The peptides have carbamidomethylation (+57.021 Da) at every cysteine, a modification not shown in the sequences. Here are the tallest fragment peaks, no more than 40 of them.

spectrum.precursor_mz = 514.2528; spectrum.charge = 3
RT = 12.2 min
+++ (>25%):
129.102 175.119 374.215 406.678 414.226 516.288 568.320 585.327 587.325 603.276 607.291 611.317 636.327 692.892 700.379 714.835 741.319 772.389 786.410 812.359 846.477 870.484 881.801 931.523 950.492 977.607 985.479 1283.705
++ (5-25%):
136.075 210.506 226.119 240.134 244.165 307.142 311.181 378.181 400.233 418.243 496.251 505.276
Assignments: y1 (175.119); y3 (374.215); y5 (516.288); y6 (587.325); b8 (741.319); b9 (812.359); b9++ (406.678)
Interpretation: TGHESSAAAAAAAAAQR [high, 90%]
Modified residues: none | Molecular formula: C61H101N23O24 | Precursor mass error: -1.6 ppm | Explained intensity: 21% | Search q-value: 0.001 | Protein match: J domain-containing protein (CHLRE_09g416100v5, A0A2K3DFZ9) | Species: Chlamydomonas reinhardtii | Measured neutral mass: 1539.737 Da | Order not shown by the fragments: T1-A8, A15-Q16

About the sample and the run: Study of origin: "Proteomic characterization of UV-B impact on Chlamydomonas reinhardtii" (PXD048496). The sample under study is from Chlamydomonas reinhardtii. The sample was digested using trypsin. Measured on Q Exactive HF.